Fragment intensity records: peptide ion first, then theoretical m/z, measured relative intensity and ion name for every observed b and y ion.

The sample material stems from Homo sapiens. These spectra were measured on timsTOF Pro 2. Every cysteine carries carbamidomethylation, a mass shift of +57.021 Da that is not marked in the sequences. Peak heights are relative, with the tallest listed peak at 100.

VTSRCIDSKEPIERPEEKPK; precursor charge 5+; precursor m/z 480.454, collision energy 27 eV
372.2605=24 y3
506.7747=57 y8^2+
611.8431=100 y10^2+
676.3644=47 y11^2+
727.3985=38 y6
783.9279=38 y13^2+
832.3982=10 b7
841.4414=45 y14^2+
883.4996=43 y7
919.4302=50 b8
1125.6262=27 y9

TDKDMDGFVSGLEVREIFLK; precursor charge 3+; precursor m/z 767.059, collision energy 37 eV
260.1969=62 y2
452.7844=88 y7^2+
460.2038=7 b4
591.2443=48 b5
633.7872=100 b12^2+
645.8745=69 y11^2+
706.2712=48 b6
763.2927=23 b7
768.9429=23 y13^2+
797.4536=38 y14^2+
854.9670=90 y15^2+
910.3611=51 b8
920.4873=54 y16^2+
946.9565=53 b17^2+
978.0008=55 y17^2+
1009.4295=29 b9
1020.4908=30 b18^2+
1042.0482=56 y18^2+
1077.0328=35 b19^2+

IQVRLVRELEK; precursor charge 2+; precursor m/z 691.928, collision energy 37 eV
242.1499=77 b2
389.2395=66 y3
497.3195=37 b4
518.2820=75 y4
610.4035=28 b5
674.3832=98 y5
709.4719=36 b6
773.4516=42 y6
865.5731=100 b7
886.5356=52 y7
1042.6367=28 y8
1107.6997=86 b9
1236.7423=68 b10

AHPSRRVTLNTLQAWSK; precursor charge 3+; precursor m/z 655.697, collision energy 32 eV
209.1033=74 b2
234.1448=63 y2
491.2613=61 y4
566.8203=68 b10^2+
617.3442=63 b11^2+
673.8862=66 b12^2+
737.9155=80 b13^2+
773.4341=91 b14^2+
866.4737=75 b15^2+
878.9945=100 y15^2+
909.9897=80 b16^2+
1060.5786=39 y9

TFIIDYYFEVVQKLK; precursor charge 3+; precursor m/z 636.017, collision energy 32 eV
249.1234=30 b2
260.1969=77 y2
357.7473=78 y6^2+
388.2918=84 y3
495.8028=100 y8^2+
516.3504=50 y4
590.3184=80 b5
615.4188=70 y5
658.8661=98 y10^2+
714.4872=41 y6
716.3796=62 y11^2+
772.9216=87 y12^2+
829.4636=68 y13^2+
843.5298=48 y7
902.9978=98 y14^2+
916.4451=40 b7
990.5983=54 y8
1153.6616=64 y9
1316.7249=18 y10
1431.7518=60 y11

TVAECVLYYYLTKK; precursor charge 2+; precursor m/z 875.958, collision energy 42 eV
401.2031=81 b4
561.2337=80 b5
652.4028=94 y5
660.3021=85 b6
773.3862=99 b7
815.4662=58 y6
936.4495=95 b8
978.5295=72 y7
1091.6135=52 y8
1190.6820=86 y9
1550.7924=100 y12

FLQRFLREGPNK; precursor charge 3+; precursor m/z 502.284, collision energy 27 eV
261.1557=26 y2
261.1598=20 b2
358.2085=21 y3
403.2396=13 b6^2+
415.2299=21 y4
481.2902=37 b7^2+
544.2725=12 y5
545.3195=10 b4
545.8115=5 b8^2+
558.8173=25 y9^2+
574.3222=43 b9^2+
622.8466=36 y10^2+
622.8486=82 b10^2+
679.3886=20 y11^2+
679.8701=100 b11^2+
692.3879=13 b5
813.4577=10 y7
960.5261=16 y8
961.5731=12 b7

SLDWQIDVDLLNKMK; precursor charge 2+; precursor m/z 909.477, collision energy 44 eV
278.1533=43 y2
316.1503=97 b3
406.2483=49 y3
502.2296=31 b4
520.2912=95 y4
630.2882=28 b5
633.3752=100 y5
743.3723=53 b6
746.4593=36 y6
858.3992=83 b7
861.4863=55 y7
957.4677=59 b8
960.5547=24 y8
1072.4945=36 b9
1075.5817=64 y9
1185.5786=51 b10
1188.6656=83 y10
1298.6627=27 b11
1316.7242=43 y11
1617.8304=43 y13
1671.8411=17 b14

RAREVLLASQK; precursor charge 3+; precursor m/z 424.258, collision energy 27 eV
419.7665=100 b7^2+
455.2851=93 b8^2+
498.8011=65 b9^2+
562.8304=49 b10^2+
725.4417=52 b6

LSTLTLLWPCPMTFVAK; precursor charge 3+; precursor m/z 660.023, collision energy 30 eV
302.1711=65 b3
397.2175=88 y7^2+
516.3028=53 b5
525.7592=75 y9^2+
565.3344=66 y5
618.7988=100 y10^2+
629.3868=56 b6
675.3409=53 y11^2+
742.4709=55 b7
793.4277=66 y7
928.5502=75 b8
953.4583=71 y8
1050.5111=56 y9
1236.5905=30 y10

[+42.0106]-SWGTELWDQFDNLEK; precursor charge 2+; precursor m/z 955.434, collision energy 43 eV
276.1554=38 y2
316.1292=22 b2
373.1506=34 b3
389.2395=29 y3
474.1983=68 b4
503.2824=12 y4
603.2409=100 b5
618.3093=65 y5
716.3250=54 b6
765.3777=30 y6
893.4363=54 y7
902.4043=28 b7
1008.4633=45 y8
1017.4312=27 b8
1145.4899=14 b9
1194.5426=58 y9
1292.5582=16 b10
1307.6266=26 y10
1436.6692=3 y11
1537.7169=7 y12
1594.7384=10 y13
1634.7122=14 b13

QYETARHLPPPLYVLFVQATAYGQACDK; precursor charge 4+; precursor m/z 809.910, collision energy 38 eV
292.1292=26 b2
422.1704=34 y3
443.7119=38 b7^2+
493.2075=22 y4
542.7401=59 y10^2+
548.7803=48 b9^2+
606.7693=28 y11^2+
621.2661=39 y5
678.2875=35 y6
702.3751=71 b12^2+
749.3577=29 b6
783.9068=39 b13^2+
833.4410=47 b14^2+
841.3509=53 y7
889.9830=100 b15^2+
912.3880=63 y8
963.5173=64 b16^2+
999.5007=17 b8
1013.0515=45 b17^2+
1013.4357=36 y9
1077.0808=5 b18^2+
1084.4728=29 y10
1096.5535=28 b9
1119.5668=40 y20^2+
1198.6417=46 b21^2+
1212.5314=30 y11
1311.5997=22 y12

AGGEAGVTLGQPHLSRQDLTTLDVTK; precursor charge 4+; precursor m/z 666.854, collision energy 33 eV
315.1299=38 b4
347.2289=54 y3
389.2213=59 y7^2+
462.2558=52 y4
542.2569=58 b7
567.3061=100 y10^2+
575.3399=58 y5
645.3566=62 y11^2+
688.8726=45 y12^2+
745.4147=98 y13^2+
777.4352=51 y7
813.4101=32 b10
813.9441=11 y14^2+
862.4705=79 y15^2+
890.5193=72 y8
926.4998=60 y16^2+
955.0105=65 y17^2+
1011.5526=51 y18^2+
1062.0764=80 y19^2+
1102.0769=72 b22^2+
1140.1213=21 y21^2+